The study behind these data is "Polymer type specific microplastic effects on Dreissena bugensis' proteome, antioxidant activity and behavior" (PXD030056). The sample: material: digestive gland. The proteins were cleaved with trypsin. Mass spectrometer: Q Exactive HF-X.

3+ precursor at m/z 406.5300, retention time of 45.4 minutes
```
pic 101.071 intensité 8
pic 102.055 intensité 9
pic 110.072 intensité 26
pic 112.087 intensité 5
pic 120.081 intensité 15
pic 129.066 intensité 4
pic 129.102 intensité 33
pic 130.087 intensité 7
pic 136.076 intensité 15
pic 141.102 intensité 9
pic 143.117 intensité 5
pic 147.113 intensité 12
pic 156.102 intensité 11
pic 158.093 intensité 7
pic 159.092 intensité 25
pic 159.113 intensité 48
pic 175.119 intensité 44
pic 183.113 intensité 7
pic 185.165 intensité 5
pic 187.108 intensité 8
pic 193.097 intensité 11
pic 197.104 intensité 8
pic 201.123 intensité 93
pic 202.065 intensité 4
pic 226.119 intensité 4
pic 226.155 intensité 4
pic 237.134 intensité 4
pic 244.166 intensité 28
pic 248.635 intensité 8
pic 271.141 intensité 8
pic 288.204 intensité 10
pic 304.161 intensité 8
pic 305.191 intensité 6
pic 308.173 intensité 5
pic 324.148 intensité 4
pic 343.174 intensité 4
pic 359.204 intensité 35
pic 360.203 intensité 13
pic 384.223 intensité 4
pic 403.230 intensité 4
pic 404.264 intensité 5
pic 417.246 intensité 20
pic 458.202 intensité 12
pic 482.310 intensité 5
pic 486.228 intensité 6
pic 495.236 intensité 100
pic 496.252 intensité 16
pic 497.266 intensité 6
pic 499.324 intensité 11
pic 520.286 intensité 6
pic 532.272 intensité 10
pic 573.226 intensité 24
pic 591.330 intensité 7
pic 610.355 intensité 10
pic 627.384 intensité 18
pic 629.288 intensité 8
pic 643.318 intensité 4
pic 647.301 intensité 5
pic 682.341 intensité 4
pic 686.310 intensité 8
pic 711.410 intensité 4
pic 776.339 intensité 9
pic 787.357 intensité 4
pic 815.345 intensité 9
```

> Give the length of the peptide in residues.
Its length is 10 residues.

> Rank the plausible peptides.
DIGREDDLER
Match probability: 0.99

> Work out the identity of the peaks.
102.055 (imm. E), 112.087 (imm. R-NH3), 158.093 (y1-NH3), 175.119 (y1), 201.123 (a2), 304.161 (y2), 343.174 (int. GRE), 417.246 (y3), 458.202 (int. GRED), 486.228 (y8-H2O 2+), 495.236 (y8 2+), 532.272 (y4), 629.288 (y5-H2O), 647.301 (y5), 686.310 (b6), 776.339 (y6)

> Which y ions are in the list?
y1, y2, y3, y4, y5, y6 and y8.

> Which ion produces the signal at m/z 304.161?
The peak at m/z 304.161 is the ion y2, which here means the last 2 residues (ER), charge 1+.

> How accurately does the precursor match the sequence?
The error is -0.2 ppm, given a calculated m/z of 406.5301.